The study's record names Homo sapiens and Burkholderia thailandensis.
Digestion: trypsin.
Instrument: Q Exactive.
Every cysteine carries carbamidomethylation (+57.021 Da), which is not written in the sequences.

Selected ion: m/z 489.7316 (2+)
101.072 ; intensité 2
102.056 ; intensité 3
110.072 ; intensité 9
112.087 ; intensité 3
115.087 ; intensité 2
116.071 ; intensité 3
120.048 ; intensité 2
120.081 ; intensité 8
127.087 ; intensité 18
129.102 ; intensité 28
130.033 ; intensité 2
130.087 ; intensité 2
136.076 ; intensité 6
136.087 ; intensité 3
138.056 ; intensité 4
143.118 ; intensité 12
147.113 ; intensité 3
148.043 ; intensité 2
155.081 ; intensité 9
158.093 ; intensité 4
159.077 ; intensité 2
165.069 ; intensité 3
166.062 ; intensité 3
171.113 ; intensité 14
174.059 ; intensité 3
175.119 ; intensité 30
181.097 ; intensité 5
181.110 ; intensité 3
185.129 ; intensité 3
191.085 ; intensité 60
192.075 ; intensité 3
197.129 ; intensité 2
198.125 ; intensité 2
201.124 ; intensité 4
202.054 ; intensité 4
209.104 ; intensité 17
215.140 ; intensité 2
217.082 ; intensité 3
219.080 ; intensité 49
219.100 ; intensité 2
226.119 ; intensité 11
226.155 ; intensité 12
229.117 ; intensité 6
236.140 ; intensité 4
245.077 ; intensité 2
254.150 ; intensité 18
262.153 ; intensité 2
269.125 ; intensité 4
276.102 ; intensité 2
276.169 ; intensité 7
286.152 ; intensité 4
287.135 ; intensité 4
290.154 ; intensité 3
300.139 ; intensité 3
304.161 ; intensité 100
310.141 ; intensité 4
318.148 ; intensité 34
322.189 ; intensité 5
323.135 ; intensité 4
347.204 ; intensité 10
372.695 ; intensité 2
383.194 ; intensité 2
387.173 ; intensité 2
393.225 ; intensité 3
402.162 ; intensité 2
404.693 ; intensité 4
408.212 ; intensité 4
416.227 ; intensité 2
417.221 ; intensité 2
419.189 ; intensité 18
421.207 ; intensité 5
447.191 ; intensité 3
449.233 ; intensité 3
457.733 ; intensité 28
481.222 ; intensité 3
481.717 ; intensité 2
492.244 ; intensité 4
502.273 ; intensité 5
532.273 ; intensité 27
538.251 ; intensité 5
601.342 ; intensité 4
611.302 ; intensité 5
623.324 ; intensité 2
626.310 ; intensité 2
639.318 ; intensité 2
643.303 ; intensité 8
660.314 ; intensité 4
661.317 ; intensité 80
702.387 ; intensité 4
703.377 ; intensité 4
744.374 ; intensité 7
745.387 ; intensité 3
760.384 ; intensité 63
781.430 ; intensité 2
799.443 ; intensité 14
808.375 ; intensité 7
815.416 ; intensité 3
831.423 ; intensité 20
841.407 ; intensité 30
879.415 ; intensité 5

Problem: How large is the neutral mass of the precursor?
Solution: From (m/z − 1.00728) × 2 we get 977.449 Da.

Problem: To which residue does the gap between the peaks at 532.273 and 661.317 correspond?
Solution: The gap amounts to 129.044; the matching residue is glutamate (E) at residue mass 129.043.

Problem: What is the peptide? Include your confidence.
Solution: M(+15.99)AVELDER (secure, 99%)

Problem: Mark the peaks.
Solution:
| m/z | ion |
|---|---|
| 102.056 | immonium E |
| 112.087 | immonium R-NH3 |
| 120.048 | a1 |
| 143.118 | int(AV-CO) |
| 155.081 | b2-CH4SO |
| 158.093 | y1-NH3 |
| 171.113 | int(AV) |
| 175.119 | y1 |
| 191.085 | a2 |
| 201.124 | int(VE-CO) |
| 217.082 | int(DE-CO) |
| 219.080 | b2 |
| 229.117 | int(VE) |
| 245.077 | int(DE) |
| 254.150 | b3-CH4SO |
| 286.152 | y2-H2O |
| 287.135 | y2-NH3 |
| 290.154 | a3 |
| 300.139 | b3-H2O |
| 304.161 | y2 |
| 318.148 | b3 |
| 383.194 | b4-CH4SO |
| 402.162 | y3-NH3 |
| 419.189 | y3 |
| 447.191 | b4 |
| 457.733 | precursor-CH4SO++ |
| 481.222 | precursor-NH3++ |
| 532.273 | y4 |
| 611.302 | b6-CH4SO |
| 643.303 | y5-H2O |
| 661.317 | y5 |
| 760.384 | y6 |
| 831.423 | y7 |

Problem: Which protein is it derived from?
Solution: Imidazoleglycerol-phosphate dehydratase (hisB, Q2SUA4, Burkholderia thailandensis), residues 176 to 183.

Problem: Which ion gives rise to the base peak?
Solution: The peak at m/z 304.161 is assigned to y2, which represents the last 2 residues (ER), charge 1+.

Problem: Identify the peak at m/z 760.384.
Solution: m/z 760.384 is labelled y6, which refers to the last 6 residues (VELDER), charge 1+.